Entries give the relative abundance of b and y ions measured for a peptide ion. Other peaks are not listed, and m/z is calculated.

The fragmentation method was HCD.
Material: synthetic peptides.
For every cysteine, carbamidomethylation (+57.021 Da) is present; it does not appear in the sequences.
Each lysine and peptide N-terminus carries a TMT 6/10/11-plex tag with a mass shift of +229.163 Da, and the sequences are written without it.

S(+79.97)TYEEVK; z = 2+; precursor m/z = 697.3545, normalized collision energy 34
376.276 [1.000] y1
397.169 [0.400] b1
475.344 [0.600] y2
604.387 [0.430] y3
661.280 [0.070] b3
733.429 [0.310] y4
790.322 [0.110] b4
896.493 [0.270] y5
919.365 [0.100] b5
997.540 [0.390] y6

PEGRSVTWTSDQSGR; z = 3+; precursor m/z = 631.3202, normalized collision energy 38
175.119 [0.280] y1
232.140 [0.080] y2
319.172 [0.090] y3
335.198 [0.250] b4 2+
378.714 [0.090] b5 2+
428.248 [0.060] b6 2+
447.231 [1.000] y4
456.266 [0.250] b2
478.772 [0.100] b7 2+
513.287 [0.040] b3
562.258 [0.100] y5
571.811 [0.110] b8 2+
622.335 [0.120] b9 2+
649.290 [0.290] y6
665.851 [0.080] b10 2+
690.337 [0.020] y12 2+
718.847 [0.280] y13 2+
723.365 [0.820] b11 2+
750.338 [0.350] y7
783.369 [0.030] y14 2+
787.394 [0.110] b12 2+
830.910 [0.060] b13 2+
855.489 [0.010] b6
859.421 [0.190] b14 2+
936.417 [0.160] y8
956.536 [0.020] b7
1037.465 [0.120] y9
1136.533 [0.030] y10
1223.565 [0.060] y11

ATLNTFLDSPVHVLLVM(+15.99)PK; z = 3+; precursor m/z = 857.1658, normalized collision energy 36
301.207 [0.080] b1
376.276 [0.240] y1
402.255 [0.090] b2
473.328 [1.000] y2
515.339 [0.080] b3
591.367 [0.030] y8 2+
620.364 [0.210] y3
629.382 [0.130] b4
719.432 [0.180] y4
730.430 [0.260] b5
732.944 [0.040] y11 2+
763.414 [0.790] b12 2+
812.948 [0.430] b13 2+
832.516 [0.170] y5
869.490 [0.360] b14 2+
877.498 [0.270] b6
926.033 [0.130] b15 2+
945.600 [0.260] y6
975.567 [0.040] b16 2+
990.582 [0.150] b7
1044.669 [0.070] y7
1105.609 [0.460] b8
1192.641 [0.350] b9
1388.762 [0.440] b11

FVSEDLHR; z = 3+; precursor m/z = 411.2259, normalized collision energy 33
156.593 [0.230] y2 2+
175.119 [0.510] y1
213.135 [0.300] y3 2+
270.648 [0.100] y4 2+
312.178 [0.730] y2
335.169 [0.020] y5 2+
377.239 [1.000] b1
378.685 [0.040] y6 2+
425.262 [0.500] y3
476.307 [0.660] b2
529.279 [0.010] b7 2+
540.289 [0.500] y4
563.339 [0.360] b3
669.331 [0.160] y5
692.382 [0.110] b4
756.363 [0.110] y6
807.409 [0.290] b5
855.432 [0.020] y7
920.493 [0.020] b6

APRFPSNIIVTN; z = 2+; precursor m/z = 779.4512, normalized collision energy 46
133.061 [0.290] y1
234.108 [0.150] y2
301.207 [0.370] b1
443.261 [0.100] b6 2+
500.282 [1.000] b7 2+
554.361 [0.110] b3
556.824 [0.190] b8 2+
613.366 [0.090] b9 2+
701.430 [0.080] b4
885.514 [0.100] b6
999.557 [0.870] b7
1112.641 [0.130] b8
1225.725 [0.080] b9

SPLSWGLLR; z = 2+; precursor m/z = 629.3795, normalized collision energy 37
175.119 [0.850] y1
288.203 [0.080] y2
317.202 [0.850] b1
401.287 [0.020] y3
458.309 [0.080] y4
471.282 [0.030] y8 2+
527.339 [0.180] b3
614.371 [0.480] b4
644.388 [0.090] y5
731.420 [0.190] y6
800.450 [0.120] b5
844.504 [0.070] y7
857.472 [0.730] b6
941.557 [1.000] y8
970.556 [0.400] b7
1083.640 [0.190] b8